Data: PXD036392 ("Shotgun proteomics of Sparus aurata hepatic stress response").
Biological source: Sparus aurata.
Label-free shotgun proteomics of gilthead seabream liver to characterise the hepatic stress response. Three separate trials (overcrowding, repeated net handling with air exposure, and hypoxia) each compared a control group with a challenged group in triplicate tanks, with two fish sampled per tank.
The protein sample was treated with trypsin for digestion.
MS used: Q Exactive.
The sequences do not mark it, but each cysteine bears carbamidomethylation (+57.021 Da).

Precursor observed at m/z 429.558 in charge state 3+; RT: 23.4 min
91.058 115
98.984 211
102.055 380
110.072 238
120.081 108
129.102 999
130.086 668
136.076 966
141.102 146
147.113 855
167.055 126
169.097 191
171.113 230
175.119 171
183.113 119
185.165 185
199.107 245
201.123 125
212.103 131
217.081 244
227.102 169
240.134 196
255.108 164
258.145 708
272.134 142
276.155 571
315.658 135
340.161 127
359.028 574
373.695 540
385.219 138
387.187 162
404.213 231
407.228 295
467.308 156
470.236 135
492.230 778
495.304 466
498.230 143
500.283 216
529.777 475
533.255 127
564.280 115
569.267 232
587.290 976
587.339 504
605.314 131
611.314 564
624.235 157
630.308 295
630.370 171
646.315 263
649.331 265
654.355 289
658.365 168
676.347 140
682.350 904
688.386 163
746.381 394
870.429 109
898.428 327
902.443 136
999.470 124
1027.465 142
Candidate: IDRPEAISEEK - secure
Modifications: none
Elemental formula: C54H91N15O21
Calculated monoisotopic mass: 1285.6514 Da
Intensity explained: 46%
Bonds covered: 8 of 10
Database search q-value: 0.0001
From protein: small monomeric GTPase (sar1b, A0A671XXS5)
Residues: 143-153
Taxon: Sparus aurata
Peak assignments: 129.102 is y1-H2O, 587.290 is y10²⁺, 682.350 is b6, 147.113 is y1, 492.230 is y4, 258.145 is y2-H2O, 130.086 is y1-NH3, 276.155 is y2, 611.314 is b5, 529.777 is y9²⁺, 102.055 is imm(E), 654.355 is a6, 387.187 is y3-H2O, 498.230 is internal DRPE, 676.347 is y6, 385.219 is b3, 902.443 is y8, 605.314 is y5, 201.123 is a2
Likely interfering peptide: QRPLYPEAGEK (3+, m/z 429.89): 404.213 is y4, 495.304 is b4, 533.255 is y5, 630.308 is y6, 658.365 is b5